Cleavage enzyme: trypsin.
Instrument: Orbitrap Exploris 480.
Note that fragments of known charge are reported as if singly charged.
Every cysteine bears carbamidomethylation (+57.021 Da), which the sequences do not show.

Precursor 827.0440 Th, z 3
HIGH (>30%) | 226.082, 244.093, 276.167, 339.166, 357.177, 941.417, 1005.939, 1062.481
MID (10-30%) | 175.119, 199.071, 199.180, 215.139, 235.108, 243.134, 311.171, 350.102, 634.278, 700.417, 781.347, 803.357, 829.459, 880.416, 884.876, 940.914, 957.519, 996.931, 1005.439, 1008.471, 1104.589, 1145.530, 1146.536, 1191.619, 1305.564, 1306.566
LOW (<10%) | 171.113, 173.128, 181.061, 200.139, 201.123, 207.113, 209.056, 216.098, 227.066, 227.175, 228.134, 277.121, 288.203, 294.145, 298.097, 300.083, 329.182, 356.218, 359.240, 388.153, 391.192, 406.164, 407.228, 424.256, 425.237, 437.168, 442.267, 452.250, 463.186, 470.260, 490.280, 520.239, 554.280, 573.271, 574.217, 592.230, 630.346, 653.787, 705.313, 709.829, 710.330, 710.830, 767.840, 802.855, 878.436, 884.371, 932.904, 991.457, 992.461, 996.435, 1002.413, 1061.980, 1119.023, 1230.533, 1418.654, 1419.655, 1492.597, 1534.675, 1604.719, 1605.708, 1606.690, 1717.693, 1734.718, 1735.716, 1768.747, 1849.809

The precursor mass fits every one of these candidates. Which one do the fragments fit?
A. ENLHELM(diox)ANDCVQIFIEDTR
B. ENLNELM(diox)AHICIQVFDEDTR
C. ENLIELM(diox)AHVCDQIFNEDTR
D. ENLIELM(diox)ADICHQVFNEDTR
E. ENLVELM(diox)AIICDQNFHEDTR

D, i.e. ENLIELM(diox)ADICHQVFNEDTR. Matched fragment ions of the b and y series: 7 for A, 7 for B, 15 for C, 22 for D and 7 for E.

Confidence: 0.90
Identified fragments: 175.119 y1+; 199.180 int. LI-CO; 200.139 int. NL-CO; 215.139 int. IE-CO; 216.098 a2+; 226.082 b2-H2O+; 227.066 b2-NH3+; 227.175 int. LI; 228.134 int. NL; 243.134 int. IE; 244.093 b2+; 276.167 y2+; 277.121 int. LM(diox); 298.097 int. CH; 329.182 a3+; 339.166 b3-H2O+; 350.102 int. M(diox)AD; 356.218 int. LIE; 357.177 b3+; 388.153 int. ELM(diox)-H2O; 391.192 y3+; 406.164 int. ELM(diox); 442.267 a4+; 452.250 b4-H2O+; 463.186 int. LM(diox)AD; 470.260 b4+; 520.239 y4+; 573.271 y9++; 634.278 y5+; 709.829 y11++; 710.330 y11++ M+1; 710.830 y11++ M+2; 781.347 y6+; 802.855 y13++; 880.416 y7+; 884.371 y14++; 940.914 y15++; 991.457 y8-NH3+; 992.461 y8-NH3+ M+1; 996.435 y16-H2O++; 996.931 y16-NH3++; 1005.439 y16++; 1008.471 y8+; 1061.980 y17++; 1145.530 y9+; 1146.536 y9+ M+1; 1305.564 y10+; 1306.566 y10+ M+1; 1418.654 y11+; 1419.655 y11+ M+1; 1604.719 y13+